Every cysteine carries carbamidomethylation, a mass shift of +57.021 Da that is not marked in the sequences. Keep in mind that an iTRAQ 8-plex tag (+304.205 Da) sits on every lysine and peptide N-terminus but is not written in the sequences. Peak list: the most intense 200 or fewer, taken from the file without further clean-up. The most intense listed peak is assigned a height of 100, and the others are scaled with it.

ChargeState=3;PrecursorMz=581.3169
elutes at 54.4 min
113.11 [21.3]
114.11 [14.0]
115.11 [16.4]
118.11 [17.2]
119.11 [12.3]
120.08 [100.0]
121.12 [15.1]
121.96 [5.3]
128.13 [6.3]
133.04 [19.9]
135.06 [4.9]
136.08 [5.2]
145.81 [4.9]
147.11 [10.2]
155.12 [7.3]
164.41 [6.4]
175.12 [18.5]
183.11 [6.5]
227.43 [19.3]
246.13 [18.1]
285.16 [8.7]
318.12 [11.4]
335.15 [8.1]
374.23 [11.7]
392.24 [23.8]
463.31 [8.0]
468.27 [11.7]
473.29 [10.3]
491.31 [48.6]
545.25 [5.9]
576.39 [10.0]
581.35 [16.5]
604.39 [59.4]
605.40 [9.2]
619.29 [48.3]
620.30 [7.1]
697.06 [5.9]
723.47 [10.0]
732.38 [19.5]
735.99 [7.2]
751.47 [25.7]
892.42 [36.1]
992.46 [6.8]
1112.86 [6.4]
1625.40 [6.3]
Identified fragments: 175.12 = y1; 335.15 = y2; 619.29 = y5; 732.38 = y6; 892.42 = y7; 392.24 = b1; 491.31 = b2; 604.39 = b3; 751.47 = b4; 318.12 = y2-NH3; 545.25 = y4-NH3; 473.29 = b2-H2O; 463.31 = a2; 576.39 = a3; 723.47 = a4; 285.16 = int(LGN); 133.04 = imm. C(cam); 113.11 = reporter; 114.11 = reporter; 115.11 = reporter; 118.11 = reporter; 119.11 = reporter; 121.12 = reporter; 605.40 = b3 iso1; 620.30 = y5 iso1
Matches:
1) SVLFVCLGNICR (firm, 99%)
Modified residues: only the fixed ones
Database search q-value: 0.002
Protein: Low molecular weight phosphotyrosine protein phosphatase (ACP1, A0A8C2XUJ8)
Location: 8-19
Organism: Capra hircus
Observed mass: 1740.929 Da
Order taken from the database: G8-I10

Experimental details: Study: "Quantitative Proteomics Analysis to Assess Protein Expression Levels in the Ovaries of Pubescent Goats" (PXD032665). The sample is from Capra hircus. Sample conditions: strain: Anhui white goat; material: ovary; itraq mix: prepubertal and pubertal ovaries. The proteins underwent trypsin digestion. Instrument = Q Exactive HF.